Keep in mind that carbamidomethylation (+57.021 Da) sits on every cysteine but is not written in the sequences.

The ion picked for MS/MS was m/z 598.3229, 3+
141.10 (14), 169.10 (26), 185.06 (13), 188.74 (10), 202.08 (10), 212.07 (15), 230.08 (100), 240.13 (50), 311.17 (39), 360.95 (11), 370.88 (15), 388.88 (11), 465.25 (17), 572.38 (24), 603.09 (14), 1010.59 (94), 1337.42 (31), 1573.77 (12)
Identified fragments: y5 (572.38), y10 (1010.59), b2 (230.08), b2-H2O (212.07), a2 (202.08), int(AP-CO) (141.10), int(AP) (169.10), int(APA) (240.13), int(APAA) (311.17)
Possible sequences: {"DNAPAAATAPAAAQPTVKK": "60%"}

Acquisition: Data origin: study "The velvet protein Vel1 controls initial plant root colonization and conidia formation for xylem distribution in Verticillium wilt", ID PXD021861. The biological material was derived from Verticillium dahliae JR2. Recorded for this sample: strain: JR2; material: mycelium; medium: potato dextrose medium; time: 72 h growth; extract: GFP-Trap affinity pull-down. Proteins were cut into peptides with trypsin. Instrument: Q Exactive HF. Fragments with a clear isotope pattern were recalculated as singly charged ions.